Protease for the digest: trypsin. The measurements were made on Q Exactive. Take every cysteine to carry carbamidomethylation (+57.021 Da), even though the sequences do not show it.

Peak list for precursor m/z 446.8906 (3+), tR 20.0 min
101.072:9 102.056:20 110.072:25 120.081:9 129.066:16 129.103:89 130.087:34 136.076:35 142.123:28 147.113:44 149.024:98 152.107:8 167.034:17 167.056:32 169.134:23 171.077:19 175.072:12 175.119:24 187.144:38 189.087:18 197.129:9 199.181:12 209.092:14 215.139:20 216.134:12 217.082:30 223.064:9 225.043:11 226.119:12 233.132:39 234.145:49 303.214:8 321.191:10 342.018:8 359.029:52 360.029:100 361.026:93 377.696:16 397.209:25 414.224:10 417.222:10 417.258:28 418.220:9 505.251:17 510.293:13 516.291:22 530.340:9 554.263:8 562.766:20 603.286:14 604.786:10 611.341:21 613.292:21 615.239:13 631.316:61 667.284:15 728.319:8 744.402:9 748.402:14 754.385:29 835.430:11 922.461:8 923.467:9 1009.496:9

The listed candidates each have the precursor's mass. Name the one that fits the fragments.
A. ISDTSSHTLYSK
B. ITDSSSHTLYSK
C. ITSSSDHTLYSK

Answer B: ITDSSSHTLYSK. Matched b and y ions stand at 11 for A, 15 for B and 10 for C.

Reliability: 99%
Annotation: 110.072 [immonium H]; 129.103 [y(1)-H2O]; 130.087 [y(1)-NH3]; 136.076 [immonium Y]; 147.113 [y(1)]; 187.144 [a(2)]; 197.129 [b(2)-H2O]; 215.139 [b(2)]; 216.134 [y(2)-H2O]; 234.145 [y(2)]; 397.209 [y(3)]; 418.220 [y(7)++]; 505.251 [y(9)++]; 510.293 [y(4)]; 562.766 [y(10)++]; 611.341 [y(5)]; 613.292 [y(11)++]; 728.319 [b(7)]; 748.402 [y(6)]; 835.430 [y(7)]; 922.461 [y(8)]; 923.467 [y(8) M+1]; 1009.496 [y(9)]